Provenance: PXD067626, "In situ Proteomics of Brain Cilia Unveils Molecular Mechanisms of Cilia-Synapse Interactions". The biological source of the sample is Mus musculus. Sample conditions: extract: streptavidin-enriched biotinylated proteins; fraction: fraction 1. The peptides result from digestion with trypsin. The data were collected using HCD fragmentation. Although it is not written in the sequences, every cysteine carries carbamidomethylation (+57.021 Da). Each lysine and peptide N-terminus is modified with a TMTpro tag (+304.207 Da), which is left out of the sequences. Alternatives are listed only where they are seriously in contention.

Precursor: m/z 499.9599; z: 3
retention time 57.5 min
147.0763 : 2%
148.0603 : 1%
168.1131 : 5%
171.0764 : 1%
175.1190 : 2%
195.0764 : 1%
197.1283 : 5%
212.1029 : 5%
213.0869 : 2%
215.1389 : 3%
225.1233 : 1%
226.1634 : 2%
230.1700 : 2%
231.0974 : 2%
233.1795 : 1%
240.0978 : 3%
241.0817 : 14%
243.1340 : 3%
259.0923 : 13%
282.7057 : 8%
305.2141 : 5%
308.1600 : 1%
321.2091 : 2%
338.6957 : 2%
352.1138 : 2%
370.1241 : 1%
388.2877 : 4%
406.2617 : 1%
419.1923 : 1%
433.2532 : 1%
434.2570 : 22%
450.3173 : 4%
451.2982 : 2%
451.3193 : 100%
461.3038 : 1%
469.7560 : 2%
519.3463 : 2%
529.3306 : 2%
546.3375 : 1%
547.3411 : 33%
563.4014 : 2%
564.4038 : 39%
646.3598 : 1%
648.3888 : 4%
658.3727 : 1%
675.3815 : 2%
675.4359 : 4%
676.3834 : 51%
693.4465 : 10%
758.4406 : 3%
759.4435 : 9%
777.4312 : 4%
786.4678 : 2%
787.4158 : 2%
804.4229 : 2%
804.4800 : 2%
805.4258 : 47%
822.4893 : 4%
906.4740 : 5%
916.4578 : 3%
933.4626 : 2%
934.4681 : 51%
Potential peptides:
1) ELEEELK [80%]
2) EIEEELK [15%]
Interpreted peaks for the first candidate:
451.3193  y(1)
226.1634  y(1)^2
564.4038  y(2)
282.7057  y(2)^2
693.4465  y(3)
822.4893  y(4)
434.2570  b(1)
547.3411  b(2)
676.3834  b(3)
805.4258  b(4)
934.4681  b(5)
675.4359  y(3)-H2O
804.4800  y(4)-H2O
529.3306  b(2)-H2O
658.3727  b(3)-H2O
787.4158  b(4)-H2O
916.4578  b(5)-H2O
406.2617  a(1)
519.3463  a(2)
648.3888  a(3)
777.4312  a(4)
906.4740  a(5)
215.1389  LE-CO internal
225.1233  LE-H2O internal
231.0974  EE-CO internal
241.0817  EE-H2O internal
243.1340  LE internal
259.0923  EE internal
305.2141  tag ion